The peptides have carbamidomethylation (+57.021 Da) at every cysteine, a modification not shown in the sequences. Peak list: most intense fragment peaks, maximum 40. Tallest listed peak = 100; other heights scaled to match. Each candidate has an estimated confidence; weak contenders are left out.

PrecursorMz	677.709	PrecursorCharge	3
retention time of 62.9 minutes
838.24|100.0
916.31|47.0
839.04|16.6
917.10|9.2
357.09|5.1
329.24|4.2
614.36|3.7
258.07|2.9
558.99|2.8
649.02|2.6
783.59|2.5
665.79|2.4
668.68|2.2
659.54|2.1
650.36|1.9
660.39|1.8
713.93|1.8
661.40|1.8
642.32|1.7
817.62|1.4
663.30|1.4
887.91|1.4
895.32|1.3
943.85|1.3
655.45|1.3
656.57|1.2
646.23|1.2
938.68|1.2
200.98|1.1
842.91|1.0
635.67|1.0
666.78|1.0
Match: SLGVPDAAARLYSVLEELK
Estimated confidence: very likely, 90%
Competing matches: none
Mods: none
Monoisotopic mass: 2030.1048 Da
Share of listed intensity explained: 74%
Bond coverage: 4 of 18
Source protein: UDP-N-acetylglucosamine--N-acetylmuramyl-(pentapeptide) pyrophosphoryl-undecaprenol N-acetylglucosamine transferase (murG, P37585)
Protein positions: 344-362
Protein's organism: Bacillus subtilis
Precursor neutral mass: 2030.105 Da
Fragment assignments: 258.07 -> b3, 329.24 -> a4, 357.09 -> b4, 558.99 -> y15+++, 614.36 -> y5-NH3, 649.02 -> y18+++, 838.24 -> y15++, 916.31 -> y17++

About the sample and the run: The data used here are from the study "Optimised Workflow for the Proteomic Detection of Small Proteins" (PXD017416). Taxonomy: Bacillus subtilis subsp. subtilis str. 168. Proteolytic enzyme: trypsin. Peptide fragmentation: CID. The fragment scans are low resolution (about ±0.5 m/z).